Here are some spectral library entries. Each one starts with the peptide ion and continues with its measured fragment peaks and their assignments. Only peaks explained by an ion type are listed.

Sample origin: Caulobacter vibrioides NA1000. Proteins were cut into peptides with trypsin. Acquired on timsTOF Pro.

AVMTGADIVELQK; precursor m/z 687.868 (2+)
(302.154 13) b3
(361.153 4) internal MTGA
(375.205 5) a4
(388.255 17) y3
(403.202 19) b4
(457.230 4) internal DIVE
(460.224 4) b5
(486.775 7) y9++
(499.286 6) y4-H2O
(517.295 15) y4
(531.261 15) b6
(537.294 23) y10++
(602.814 50) y11++
(616.363 36) y5
(628.269 3) b7-H2O
(646.286 6) b7
(678.865 52) precursor-H2O++
(729.446 27) y6
(827.453 3) y7-NH3
(844.478 43) y7
(915.514 8) y8
(972.537 100) y9
(1073.582 64) y10
(1186.607 50) y11-H2O
(1204.625 88) y11
Match probability: 0.99

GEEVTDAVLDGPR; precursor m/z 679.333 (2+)
(213.157 3) internal VL
(288.118 3) a3
(298.102 3) b3-H2O
(316.112 35) b3
(329.193 28) y3
(387.186 6) a4
(415.186 18) b4
(444.221 11) y4
(472.239 4) y9++
(498.218 11) b5-H2O
(516.228 12) b5
(557.303 44) y5
(586.294 4) y11++
(631.251 13) b6
(656.375 41) y6
(674.299 4) a7
(702.296 7) b7
(727.411 36) y7
(842.434 45) y8
(943.486 100) y9
(1042.550 32) y10
Match probability: 0.99

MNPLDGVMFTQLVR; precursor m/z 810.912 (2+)
(246.090 9) b2
(315.147 2) a3
(326.169 12) internal PLD
(343.147 4) b3
(383.195 3) internal PLDG
(385.207 2) internal LDGV
(387.272 3) y3
(439.209 1) b4-NH3
(456.230 2) b4
(482.263 5) internal PLDGV
(515.339 4) y4
(571.254 6) b5
(616.382 10) y5
(628.282 5) b6
(679.369 3) y12-H2O++
(710.316 7) b7-NH3
(727.348 12) b7
(763.445 7) y6
(801.917 1) precursor-H2O++
(802.415 2) precursor-NH3++
(858.386 7) b8
(894.487 30) y7
(993.560 3) y8
(1050.579 21) y9
(1088.494 2) b10-H2O
(1165.612 18) y10
(1357.728 6) y12-H2O
(1375.743 100) y12
(1489.786 10) y13
(1620.823 8) precursor
Match probability: 0.99

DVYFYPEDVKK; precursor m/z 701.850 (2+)
(215.101 13) b2
(275.205 5) y2
(283.143 8) internal YF-CO
(311.136 27) internal YF
(342.127 4) internal PED
(378.164 60) b3
(441.195 6) internal PEDV
(474.201 4) internal YFY
(489.302 4) y4
(505.195 5) internal YPED
(525.233 29) b4
(688.305 7) b5
(715.400 100) y6
(878.464 83) y7
(1025.527 57) y8
(1188.596 70) y9
(1402.688 63) precursor
Match probability: 0.99

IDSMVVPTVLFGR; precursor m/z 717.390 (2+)
(298.141 6) b3-H2O
(316.146 9) b3
(362.177 2) y3-NH3
(395.237 2) y7++
(419.194 3) a4
(429.181 6) b4-H2O
(433.178 26) internal DSMV
(447.192 10) b4
(492.289 4) y4
(528.250 5) b5-H2O
(546.260 16) b5
(617.330 2) a6
(645.327 8) b6
(692.412 3) y6
(772.443 2) y7-NH3
(789.460 100) y7
(888.528 53) y8
(987.598 20) y9
Match probability: 0.99